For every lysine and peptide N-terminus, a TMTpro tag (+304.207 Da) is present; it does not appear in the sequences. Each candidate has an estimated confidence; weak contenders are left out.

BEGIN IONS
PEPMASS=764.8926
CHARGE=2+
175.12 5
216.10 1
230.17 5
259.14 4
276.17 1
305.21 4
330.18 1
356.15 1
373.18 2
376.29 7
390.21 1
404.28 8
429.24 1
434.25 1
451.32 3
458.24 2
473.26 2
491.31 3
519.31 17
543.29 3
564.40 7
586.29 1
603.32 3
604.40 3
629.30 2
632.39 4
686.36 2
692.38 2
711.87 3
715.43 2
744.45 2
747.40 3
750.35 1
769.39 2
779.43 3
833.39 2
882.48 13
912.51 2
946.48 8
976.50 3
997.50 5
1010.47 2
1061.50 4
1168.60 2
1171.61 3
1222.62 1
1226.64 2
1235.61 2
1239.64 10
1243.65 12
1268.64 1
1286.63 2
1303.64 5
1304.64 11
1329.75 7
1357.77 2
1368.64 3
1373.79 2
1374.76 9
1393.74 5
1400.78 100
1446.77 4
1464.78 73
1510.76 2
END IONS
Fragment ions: 175.12 = y1+ | 276.17 = y2+ | 390.21 = y3+ | 603.32 = y5+ | 750.35 = y6+ | 1010.47 = y8+ | 404.28 = b1+ | 519.31 = b2+ | 632.39 = b3+ | 779.43 = b4+ | 259.14 = y2-NH3+ | 373.18 = y3-NH3+ | 586.29 = y5-NH3+ | 686.36 = y6-CH4SO+ | 833.39 = y7-CH4SO+ | 946.48 = y8-CH4SO+ | 1061.50 = y9-CH4SO+ | 715.43 = b4-CH4SO+ | 976.50 = b6-CH4SO+ | 1235.61 = b8-H2O+ | 376.29 = a1+ | 491.31 = a2+ | 604.40 = a3+ | 305.21 = tag ion
Best hit: VDLM[+15.9949]M[+15.9949]NVNTR
Certainty: 0.99
Mods: oxidation on M4 and oxidation on M5; Formula: C56[13C]7H110N16[15N]2O21S2; Monoisotopic mass: 1527.7710 Da; Explained intensity: 22%; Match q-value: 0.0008; Measured neutral mass: 1527.771 Da

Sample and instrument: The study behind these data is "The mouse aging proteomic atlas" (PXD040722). Sampled organism(s): Mus musculus. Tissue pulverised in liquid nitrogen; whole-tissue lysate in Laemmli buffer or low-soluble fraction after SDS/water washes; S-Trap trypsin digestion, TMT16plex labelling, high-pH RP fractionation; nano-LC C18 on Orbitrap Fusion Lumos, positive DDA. Sample details: strain: C57BL/6J; genotype: wild type; mixed in run: ages 6, 15, 24 and 30 months. Digestion enzyme: trypsin. The instrument used was Orbitrap Fusion Lumos.